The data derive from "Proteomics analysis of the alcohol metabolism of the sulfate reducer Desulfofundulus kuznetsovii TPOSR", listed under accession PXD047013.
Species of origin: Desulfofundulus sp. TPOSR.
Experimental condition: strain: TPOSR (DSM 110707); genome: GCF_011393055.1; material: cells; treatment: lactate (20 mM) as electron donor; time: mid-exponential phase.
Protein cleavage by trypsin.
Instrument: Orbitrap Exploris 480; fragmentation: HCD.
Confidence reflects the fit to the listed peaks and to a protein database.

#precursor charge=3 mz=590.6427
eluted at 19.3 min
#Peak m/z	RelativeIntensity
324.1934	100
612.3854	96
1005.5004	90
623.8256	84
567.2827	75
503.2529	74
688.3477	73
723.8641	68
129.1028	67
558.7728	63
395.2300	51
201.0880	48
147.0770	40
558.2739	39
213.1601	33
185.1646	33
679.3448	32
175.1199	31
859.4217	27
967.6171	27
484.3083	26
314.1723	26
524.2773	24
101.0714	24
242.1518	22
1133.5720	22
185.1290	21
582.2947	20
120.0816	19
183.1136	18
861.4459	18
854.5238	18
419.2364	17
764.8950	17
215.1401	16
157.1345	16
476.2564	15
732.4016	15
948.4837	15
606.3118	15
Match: [-18.0106]-EVLAEIQGSEVRSDKQ
Certainty: 0.75
Observed mass: 1768.906 Da
Explained peaks:
imm(Q): 101.0714
y1: 147.0770
internal LA-CO: 157.1345
a2: 183.1136
internal LA: 185.1290
internal VL-CO: 185.1646
internal AE: 201.0880
internal VL: 213.1601
internal IQ: 242.1518
internal LAE: 314.1723
b3: 324.1934
b4: 395.2300
y9^2+: 503.2529
b5: 524.2773
y10-H2O^2+: 558.2739
y10-NH3^2+: 558.7728
y10^2+: 567.2827
y11^2+: 623.8256
y12-H2O^2+: 679.3448
y12^2+: 688.3477
y13^2+: 723.8641
y6: 732.4016
y7: 861.4459
y8: 948.4837
y9: 1005.5004